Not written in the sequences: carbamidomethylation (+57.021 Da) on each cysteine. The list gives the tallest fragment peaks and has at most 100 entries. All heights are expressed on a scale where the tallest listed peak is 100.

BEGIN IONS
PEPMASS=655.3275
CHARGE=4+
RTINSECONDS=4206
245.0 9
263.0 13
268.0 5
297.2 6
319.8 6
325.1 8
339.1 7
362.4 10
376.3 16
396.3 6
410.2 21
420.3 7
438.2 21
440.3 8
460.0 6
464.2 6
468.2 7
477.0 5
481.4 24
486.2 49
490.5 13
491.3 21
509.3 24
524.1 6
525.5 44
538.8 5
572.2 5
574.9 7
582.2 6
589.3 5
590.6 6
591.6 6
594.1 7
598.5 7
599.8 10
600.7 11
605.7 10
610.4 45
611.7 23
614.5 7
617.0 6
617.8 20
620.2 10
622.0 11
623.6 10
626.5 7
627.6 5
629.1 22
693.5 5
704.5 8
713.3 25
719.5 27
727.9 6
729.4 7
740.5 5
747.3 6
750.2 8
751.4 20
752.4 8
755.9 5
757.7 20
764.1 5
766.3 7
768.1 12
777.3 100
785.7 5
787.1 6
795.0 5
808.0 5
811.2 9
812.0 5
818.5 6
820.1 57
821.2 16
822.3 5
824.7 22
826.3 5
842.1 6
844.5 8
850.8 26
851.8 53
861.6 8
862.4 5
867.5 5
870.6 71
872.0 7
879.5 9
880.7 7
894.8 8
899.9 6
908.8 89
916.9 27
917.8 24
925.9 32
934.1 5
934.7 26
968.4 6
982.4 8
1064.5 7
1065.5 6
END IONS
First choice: ARSPIILQTSNGGAHFFAGKESSNE
Certainty: 0.99
Competing matches: none found
Elemental formula: C113H176N34O38
Calculated mass: 2617.2885 Da
Bonds covered: 9 of 24
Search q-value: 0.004
Species: Schizosaccharomyces pombe
Neutral mass: 2617.281 Da
Stretches of unproven order: A1-I5, S10-N11, G12-F16, F17-A18, G19-S22, S23-N24
Peak assignments:
- y2-NH3, 245.0
- b8(2+), 440.3
- b5, 525.5
- b12(2+) or b6-H2O, 620.2
- y14(2+), 719.5
- y7, 750.2
- b7, 751.4
- b22(3+), 757.7
- y16(2+), 820.1
- b24(3+), 824.7
- b8-H2O or y17-H2O(2+), 861.6
- y17(2+), 870.6
- b8, 879.5
- y9, 968.4

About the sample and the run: Sample source (organism): Schizosaccharomyces pombe OY26. Sample conditions: strain: oy26; material: whole cell lysate; extract: in-gel digest with GluC. Proteolytic enzyme: Glu-C. Acquisition: CID on LTQ Orbitrap Elite. Fragments were measured at unit resolution, so match them within 0.5 m/z.